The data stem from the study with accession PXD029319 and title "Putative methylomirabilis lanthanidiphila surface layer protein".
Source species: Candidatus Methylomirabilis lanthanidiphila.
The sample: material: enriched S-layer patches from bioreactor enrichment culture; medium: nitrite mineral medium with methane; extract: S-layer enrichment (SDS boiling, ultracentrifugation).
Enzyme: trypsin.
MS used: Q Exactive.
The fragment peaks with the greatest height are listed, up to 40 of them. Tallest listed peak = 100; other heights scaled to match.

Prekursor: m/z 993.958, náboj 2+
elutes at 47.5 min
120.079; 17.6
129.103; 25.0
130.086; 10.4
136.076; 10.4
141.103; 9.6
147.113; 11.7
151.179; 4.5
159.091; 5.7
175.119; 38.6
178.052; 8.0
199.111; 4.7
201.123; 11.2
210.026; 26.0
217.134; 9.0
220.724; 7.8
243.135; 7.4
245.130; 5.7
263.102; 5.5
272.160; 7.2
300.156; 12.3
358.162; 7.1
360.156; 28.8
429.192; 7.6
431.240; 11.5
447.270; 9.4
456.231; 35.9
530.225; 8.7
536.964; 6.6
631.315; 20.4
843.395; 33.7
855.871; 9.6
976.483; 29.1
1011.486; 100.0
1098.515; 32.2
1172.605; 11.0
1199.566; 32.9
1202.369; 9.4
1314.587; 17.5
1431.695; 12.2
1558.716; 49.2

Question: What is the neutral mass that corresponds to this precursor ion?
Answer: The calculation (m/z − 1.00728) × 2 returns 1985.901 Da.

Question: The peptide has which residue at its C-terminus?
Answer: That is arginine (R).

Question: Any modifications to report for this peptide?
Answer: No reportable modification.

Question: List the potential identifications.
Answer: {"ADLEPFDTSPAPDAEGQAR": "99%"}

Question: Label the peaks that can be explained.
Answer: 120.08 (immonium F) | 175.12 (y1) | 217.13 (internal-PF-CO) | 243.14 (internal-LE) | 245.13 (internal-PF) | 263.10 (internal-FD) | 272.16 (a3) | 300.16 (b3) | 358.16 (internal-DLE) | 360.16 (internal-PFD) | 431.24 (y4) | 631.32 (y6) | 843.40 (y8) | 1011.49 (y10) | 1098.52 (y11) | 1199.57 (y12) | 1314.59 (y13) | 1558.72 (y15)

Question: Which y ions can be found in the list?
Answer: y1, y4, y6, y8, y10, y11, y12, y13 and y15.